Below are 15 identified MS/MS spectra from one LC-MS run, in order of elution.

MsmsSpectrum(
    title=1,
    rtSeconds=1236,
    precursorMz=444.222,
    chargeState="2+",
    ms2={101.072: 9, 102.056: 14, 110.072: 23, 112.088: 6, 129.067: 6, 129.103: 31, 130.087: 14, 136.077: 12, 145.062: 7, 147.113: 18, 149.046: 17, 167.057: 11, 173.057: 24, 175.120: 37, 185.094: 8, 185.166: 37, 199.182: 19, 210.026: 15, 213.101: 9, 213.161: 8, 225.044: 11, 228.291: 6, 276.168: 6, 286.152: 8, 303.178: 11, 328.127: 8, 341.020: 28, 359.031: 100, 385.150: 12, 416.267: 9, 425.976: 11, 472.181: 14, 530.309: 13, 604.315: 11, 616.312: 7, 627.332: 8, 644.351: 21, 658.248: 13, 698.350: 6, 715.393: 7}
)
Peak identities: y1 +R 175.120; y2 +Q 303.178; y3 +L 416.267; y4 +N 530.309; y5 +N 644.351; y6 +A 715.393; b2 +DG 173.057; b5 +ANN 472.181; y2-NH3 286.152; y5-NH3 627.332; a2 145.062; Imm-Q 101.072; Imm-R-NH3 112.088
Plausible peptides:
1. DGANNLQR (secure, 99%)

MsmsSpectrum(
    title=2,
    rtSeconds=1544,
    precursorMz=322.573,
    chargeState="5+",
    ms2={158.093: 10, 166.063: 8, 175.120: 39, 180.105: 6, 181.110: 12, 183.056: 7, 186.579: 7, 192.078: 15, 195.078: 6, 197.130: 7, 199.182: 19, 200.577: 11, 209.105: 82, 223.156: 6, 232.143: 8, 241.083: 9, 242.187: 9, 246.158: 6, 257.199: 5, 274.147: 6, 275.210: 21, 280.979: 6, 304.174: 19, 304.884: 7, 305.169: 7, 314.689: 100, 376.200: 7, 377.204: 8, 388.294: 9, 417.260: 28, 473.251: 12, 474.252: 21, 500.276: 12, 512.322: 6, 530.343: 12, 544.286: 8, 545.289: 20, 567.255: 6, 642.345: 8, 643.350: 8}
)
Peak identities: y1 +R 175.120; y4++ +DKE 274.147; b2 +LK 242.187; y1-NH3 158.093
Plausible peptides:
1. LKNAHVHFDDKER (probable, 90%)

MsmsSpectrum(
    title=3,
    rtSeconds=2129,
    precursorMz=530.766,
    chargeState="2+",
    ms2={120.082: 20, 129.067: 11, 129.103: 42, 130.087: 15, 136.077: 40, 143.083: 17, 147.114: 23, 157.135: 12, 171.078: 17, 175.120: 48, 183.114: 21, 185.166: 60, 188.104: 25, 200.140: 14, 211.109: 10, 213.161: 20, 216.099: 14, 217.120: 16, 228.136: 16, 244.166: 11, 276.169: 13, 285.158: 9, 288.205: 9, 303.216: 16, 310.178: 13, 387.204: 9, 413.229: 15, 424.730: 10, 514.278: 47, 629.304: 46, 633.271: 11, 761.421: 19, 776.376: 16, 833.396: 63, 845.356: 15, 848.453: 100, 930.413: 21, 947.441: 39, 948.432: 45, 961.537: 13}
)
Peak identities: y1 +R 175.120; y2 +T 276.169; y3 +H 413.229; y4 +T 514.278; y5 +D 629.304; y6 +F 776.376; y7 +G 833.396; y8 +N 947.441; b2 +IN 228.136; b3 +G 285.158; y8-NH3 930.413; b2-NH3 211.109; a2 200.140; Imm-F 120.082
Plausible peptides:
1. INGFDTHTR (secure, 99%)

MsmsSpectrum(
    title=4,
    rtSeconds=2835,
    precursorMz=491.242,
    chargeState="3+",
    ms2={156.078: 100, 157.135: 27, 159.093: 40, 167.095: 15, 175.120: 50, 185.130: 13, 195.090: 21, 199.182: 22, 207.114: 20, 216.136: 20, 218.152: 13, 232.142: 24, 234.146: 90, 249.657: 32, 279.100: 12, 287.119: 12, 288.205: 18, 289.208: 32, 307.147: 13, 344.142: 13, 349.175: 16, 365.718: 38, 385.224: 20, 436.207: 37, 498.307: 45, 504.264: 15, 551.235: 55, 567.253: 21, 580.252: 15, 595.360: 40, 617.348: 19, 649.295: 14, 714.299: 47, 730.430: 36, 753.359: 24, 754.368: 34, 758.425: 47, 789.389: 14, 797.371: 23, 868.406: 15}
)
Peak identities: y2 +SK 234.146; y3 +D 349.175; y4 +S 436.207; y5 +D 551.235; y6 +Y 714.299; b4 498.307; b4++ 249.657; b5 +P 595.360; b6 +Y 758.425; y2-H2O 216.136; a2 199.182; a6 730.430; int. IRD 385.224
Plausible peptides:
1. IIRDPYYDSDSK (secure, 99%)

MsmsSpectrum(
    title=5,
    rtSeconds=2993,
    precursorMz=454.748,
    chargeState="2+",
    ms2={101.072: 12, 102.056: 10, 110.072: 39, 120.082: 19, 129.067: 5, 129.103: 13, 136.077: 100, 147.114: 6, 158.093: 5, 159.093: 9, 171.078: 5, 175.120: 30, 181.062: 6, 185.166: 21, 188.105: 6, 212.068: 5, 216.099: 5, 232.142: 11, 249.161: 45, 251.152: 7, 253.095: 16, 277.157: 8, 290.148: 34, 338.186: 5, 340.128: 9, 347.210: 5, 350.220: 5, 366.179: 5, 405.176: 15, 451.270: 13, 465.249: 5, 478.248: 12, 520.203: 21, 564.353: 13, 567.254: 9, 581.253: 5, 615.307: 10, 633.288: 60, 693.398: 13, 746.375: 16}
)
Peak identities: y1 +R 175.120; y2 +Y 338.186; y3 +L 451.270; y4 +I 564.353; y5 +E 693.398; b2 +NT 216.099; y1-NH3 158.093; a2 188.105; Imm-E 102.056; Imm-Y 136.077
Plausible peptides:
1. NTEILYR (probable, 95%)
Another precursor seems to contribute: YLIDDDR, charge 2, m/z 455.22; its peaks: b2 277.157; y2 290.148; y3 405.176; y4 520.203; y5 633.288; y6 746.375

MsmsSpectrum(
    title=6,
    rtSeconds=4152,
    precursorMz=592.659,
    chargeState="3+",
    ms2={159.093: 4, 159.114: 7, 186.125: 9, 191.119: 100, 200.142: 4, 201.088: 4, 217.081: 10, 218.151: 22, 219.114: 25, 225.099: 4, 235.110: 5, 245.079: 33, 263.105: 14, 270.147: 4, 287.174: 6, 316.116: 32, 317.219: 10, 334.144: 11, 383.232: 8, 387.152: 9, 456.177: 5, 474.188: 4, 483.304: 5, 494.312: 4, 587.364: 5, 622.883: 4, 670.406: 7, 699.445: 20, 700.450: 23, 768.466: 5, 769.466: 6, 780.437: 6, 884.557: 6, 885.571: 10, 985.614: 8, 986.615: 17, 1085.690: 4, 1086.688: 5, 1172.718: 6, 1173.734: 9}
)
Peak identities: y2 +AK 218.151; y3 +V 317.219; y3++ 159.114; y7 699.445; y9 +GK 884.557; y10 +T 985.614; b2 +AF 219.114; b3 +D 334.144; y2-H2O 200.142; a2 191.119; int. GK 186.125; int. EA 201.088; int. FD-CO 235.110; int. DE 245.079; int. FD 263.105; int. PTA 270.147; int. TGK 287.174; int. DEA 316.116; int. PTAL 383.232; int. DEAA 387.152
Plausible peptides:
1. AFDEAASVTGKPTALVAK (probable, 90%)

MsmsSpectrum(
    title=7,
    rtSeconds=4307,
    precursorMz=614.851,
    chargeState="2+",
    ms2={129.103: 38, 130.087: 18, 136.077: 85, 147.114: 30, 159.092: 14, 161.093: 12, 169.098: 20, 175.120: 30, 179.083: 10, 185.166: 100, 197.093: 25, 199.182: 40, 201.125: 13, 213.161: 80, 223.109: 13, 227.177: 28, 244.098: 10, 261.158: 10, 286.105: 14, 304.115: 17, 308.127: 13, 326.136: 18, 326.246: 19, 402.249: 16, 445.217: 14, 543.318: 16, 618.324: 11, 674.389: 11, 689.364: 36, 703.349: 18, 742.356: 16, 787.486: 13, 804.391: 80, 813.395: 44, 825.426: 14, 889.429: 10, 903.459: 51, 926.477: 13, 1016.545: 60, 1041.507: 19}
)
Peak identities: y1 +R 175.120; y3 +VQ 402.249; y5 +TD 618.324; y6 +A 689.364; y7 +D 804.391; y8 +V 903.459; y9 +L 1016.545; b2 +VI 213.161; b3 +L 326.246; a2 185.166; int. IL-CO 199.182; int. IL 227.177
Plausible peptides:
1. VILVDATDVQR (secure, 99%)
Another precursor seems to contribute: TSDIAQEFYR, charge 2, m/z 615.30; its peaks: b3 304.115; y5 742.356; y6 813.395; y7 926.477; y8 1041.507

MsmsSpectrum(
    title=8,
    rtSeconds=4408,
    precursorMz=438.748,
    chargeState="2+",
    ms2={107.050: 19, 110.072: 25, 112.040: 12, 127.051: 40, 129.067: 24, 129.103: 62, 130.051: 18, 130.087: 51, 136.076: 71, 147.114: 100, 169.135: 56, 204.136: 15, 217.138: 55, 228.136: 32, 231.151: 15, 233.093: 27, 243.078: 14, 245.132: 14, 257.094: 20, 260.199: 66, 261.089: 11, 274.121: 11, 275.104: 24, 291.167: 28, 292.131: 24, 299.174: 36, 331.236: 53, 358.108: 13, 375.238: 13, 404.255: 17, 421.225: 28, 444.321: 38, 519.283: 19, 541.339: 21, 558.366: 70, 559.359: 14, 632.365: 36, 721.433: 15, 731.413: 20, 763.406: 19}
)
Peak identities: y1 +K 147.114; y2 +G 204.136; y3 +S 291.167; y4 +L 404.255; y5 +D 519.283; y6 +I 632.365; y7 +M 763.406; b2 +IM 245.132; y1-H2O 129.103; y1-NH3 130.087; a2 217.138
Plausible peptides:
1. IMIDLSGK (secure, 99%)

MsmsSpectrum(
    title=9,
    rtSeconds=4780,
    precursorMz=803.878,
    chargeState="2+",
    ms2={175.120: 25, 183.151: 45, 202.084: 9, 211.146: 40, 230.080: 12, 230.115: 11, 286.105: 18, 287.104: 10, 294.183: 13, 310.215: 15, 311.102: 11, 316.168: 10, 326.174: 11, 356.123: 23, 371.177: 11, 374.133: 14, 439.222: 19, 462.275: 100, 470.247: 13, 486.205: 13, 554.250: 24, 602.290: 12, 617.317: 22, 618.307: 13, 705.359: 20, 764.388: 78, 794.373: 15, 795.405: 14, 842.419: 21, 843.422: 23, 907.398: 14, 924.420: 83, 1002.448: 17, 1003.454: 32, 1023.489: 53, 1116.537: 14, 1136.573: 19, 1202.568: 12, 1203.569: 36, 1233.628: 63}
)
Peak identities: y3 +YEK 439.222; y4 +D 554.250; y6 +PI 764.388; y7 +C[+57.0215] 924.420; y8 +V 1023.489; y9 +L 1136.573; y10 +P 1233.628; y10++ 617.317; b3 +GDG 230.080; b4 +G 287.104; b5 +S 374.133; y7-NH3 907.398; b5-H2O 356.123; a3 202.084; int. PL-CO 183.151; int. PL 211.146; int. PLV 310.215; int. PID 326.174; int. C[+57.0215]PI 371.177; int. PLVC[+57.0215] 470.247; int. C[+57.0215]PID 486.205
Plausible peptides:
1. GDGGSPLVC[+57.0215]PIDYEK (secure, 99%)

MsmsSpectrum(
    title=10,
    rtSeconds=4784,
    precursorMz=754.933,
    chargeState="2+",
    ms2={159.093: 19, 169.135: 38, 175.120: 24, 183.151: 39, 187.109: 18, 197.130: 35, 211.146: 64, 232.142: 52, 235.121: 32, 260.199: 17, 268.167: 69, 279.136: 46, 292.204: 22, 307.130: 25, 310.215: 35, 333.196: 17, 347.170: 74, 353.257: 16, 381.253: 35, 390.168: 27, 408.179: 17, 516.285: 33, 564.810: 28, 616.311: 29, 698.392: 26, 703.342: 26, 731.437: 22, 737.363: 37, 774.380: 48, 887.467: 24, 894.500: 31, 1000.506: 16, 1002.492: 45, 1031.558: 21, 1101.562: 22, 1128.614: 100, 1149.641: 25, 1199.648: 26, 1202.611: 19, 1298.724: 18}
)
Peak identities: y2 +LK 260.199; y6 731.437; y7 +Y 894.500; y8 +H 1031.558; y8++ 516.285; y9 +P 1128.614; y9++ 564.810; y10 +A 1199.648; y11 +V 1298.724; y12++ +P 698.392; b2 +LP 211.146; b3 +V 310.215; b4 +A 381.253; b3-H2O 292.204; a2 183.151; a4 353.257; int. PVA 268.167
Plausible peptides:
1. LPVAPHYLQETLK (secure, 99%)

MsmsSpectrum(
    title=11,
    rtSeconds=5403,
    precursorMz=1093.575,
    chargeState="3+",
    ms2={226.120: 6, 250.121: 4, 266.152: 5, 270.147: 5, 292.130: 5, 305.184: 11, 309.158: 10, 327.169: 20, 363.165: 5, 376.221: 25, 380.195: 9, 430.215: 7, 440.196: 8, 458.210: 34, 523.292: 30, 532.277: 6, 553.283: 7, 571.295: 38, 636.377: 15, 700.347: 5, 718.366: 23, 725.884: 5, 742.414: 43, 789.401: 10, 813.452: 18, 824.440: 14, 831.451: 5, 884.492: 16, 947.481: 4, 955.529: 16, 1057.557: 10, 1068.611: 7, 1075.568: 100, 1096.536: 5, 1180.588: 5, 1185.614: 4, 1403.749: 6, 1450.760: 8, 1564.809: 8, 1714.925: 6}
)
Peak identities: y4 532.277; y6 +PL 742.414; y7 +A 813.452; y8 +A 884.492; y9 +A 955.529; y10 +L 1068.611; y16 1714.925; b3 +NPP 309.158; b4 +A 380.195; b15 1564.809; b3-NH3 292.130; b4-NH3 363.165; int. PPA 266.152
Plausible peptides:
1. NPPAPQPAVHIQGQEPLTSTM[+15.9949]LAAAPLQEQK (probable, 90%)

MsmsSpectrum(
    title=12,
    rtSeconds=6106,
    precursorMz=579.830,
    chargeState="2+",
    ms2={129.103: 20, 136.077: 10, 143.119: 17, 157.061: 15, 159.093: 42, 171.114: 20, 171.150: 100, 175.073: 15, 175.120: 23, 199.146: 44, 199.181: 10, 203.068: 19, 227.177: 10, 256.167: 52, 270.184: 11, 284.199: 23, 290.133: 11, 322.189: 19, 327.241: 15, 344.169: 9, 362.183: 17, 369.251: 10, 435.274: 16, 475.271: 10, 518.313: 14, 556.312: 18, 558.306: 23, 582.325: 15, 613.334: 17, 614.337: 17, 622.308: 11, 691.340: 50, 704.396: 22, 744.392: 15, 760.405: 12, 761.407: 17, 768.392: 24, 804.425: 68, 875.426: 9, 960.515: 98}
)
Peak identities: y1 +R 175.120; y5 691.340; y6 +L 804.425; y8 +GV 960.515; b2 +VV 199.146; b3 +G 256.167; a2 171.150; int. LG-CO 143.119; int. LG 171.114; int. LL-CO 199.181; int. LL 227.177; int. GVL 270.184; int. LLG 284.199; int. VGVL 369.251; Imm-W 159.093
Plausible peptides:
1. VVGVLLGC[+57.0215]WR (secure, 99%)

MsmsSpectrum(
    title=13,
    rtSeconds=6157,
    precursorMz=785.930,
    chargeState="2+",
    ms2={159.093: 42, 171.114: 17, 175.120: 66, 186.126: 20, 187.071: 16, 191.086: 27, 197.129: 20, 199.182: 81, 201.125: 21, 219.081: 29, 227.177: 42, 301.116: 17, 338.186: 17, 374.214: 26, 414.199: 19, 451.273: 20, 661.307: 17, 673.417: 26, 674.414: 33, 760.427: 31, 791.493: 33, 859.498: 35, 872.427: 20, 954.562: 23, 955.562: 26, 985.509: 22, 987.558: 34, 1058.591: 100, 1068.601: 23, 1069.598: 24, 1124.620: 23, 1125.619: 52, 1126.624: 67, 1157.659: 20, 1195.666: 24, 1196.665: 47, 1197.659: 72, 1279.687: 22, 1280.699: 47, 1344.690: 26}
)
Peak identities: y1 +R 175.120; y6 760.427; y7 +V 859.498; y8 +Q 987.558; y9 +A 1058.591; y10 +V 1157.659; b2 +LG 171.114; b4 +EN 414.199; int. GEN 301.116
Plausible peptides:
1. LGENVAQVEELITR (secure, 99%)

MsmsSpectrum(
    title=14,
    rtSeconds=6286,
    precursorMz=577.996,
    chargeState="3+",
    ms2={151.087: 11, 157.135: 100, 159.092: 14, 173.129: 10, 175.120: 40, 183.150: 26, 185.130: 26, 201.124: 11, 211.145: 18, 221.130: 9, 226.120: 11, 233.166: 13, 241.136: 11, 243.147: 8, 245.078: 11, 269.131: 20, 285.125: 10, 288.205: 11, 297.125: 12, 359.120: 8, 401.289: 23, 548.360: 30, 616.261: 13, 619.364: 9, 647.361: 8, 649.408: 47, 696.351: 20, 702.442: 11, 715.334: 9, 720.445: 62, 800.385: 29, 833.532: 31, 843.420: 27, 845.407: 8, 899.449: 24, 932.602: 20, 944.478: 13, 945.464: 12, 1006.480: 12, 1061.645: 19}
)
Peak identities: y1 +R 175.120; y2 +I 288.205; y3 +L 401.289; y4 +F 548.360; y5 +T 649.408; y6 +A 720.445; y7 +L 833.532; y8 +V 932.602; y9 +E 1061.645; b2 +AI 185.130; b7 800.385; b8 +V 899.449; y6-H2O 702.442; a2 157.135; int. NK 243.147; int. DE 245.078; int. DEN 359.120
Plausible peptides:
1. AIDENKEVLATFLIR (secure, 99%)

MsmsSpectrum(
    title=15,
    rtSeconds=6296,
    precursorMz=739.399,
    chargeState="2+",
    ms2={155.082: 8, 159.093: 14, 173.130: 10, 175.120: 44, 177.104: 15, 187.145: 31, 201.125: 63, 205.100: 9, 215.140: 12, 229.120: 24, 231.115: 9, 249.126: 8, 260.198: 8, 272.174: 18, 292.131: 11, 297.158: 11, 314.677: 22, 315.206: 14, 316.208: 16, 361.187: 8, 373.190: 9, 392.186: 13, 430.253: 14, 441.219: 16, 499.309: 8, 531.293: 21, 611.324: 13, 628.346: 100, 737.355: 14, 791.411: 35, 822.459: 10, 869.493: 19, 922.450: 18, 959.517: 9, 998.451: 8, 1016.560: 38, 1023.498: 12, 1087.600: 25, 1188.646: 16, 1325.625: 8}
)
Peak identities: y1 +R 175.120; y2 +P 272.174; y7 869.493; y8 +F 1016.560; y9 +A 1087.600; y10 +T 1188.646; b4-H2O 373.190
Plausible peptides:
1. AAFTAFEQINLPR (secure, 99%)
Another precursor seems to contribute: DLYANTVLSGGTTMYPGIADR, charge 3, m/z 739.03; its peaks: b2 229.120; y3 361.187; b3 392.186; y5 531.293; y6 628.346; y7 791.411; y8 922.450; y9 1023.498; y13 1325.625

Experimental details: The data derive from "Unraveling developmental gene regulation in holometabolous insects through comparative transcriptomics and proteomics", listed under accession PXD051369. The sample analysed here came from Bombyx mori. Sample details: material: whole animal; time: egg, freshly laid (white); stage: egg. Proteins were subjected to digestion with trypsin. MS/MS on Orbitrap Exploris 480, fragmentation by HCD.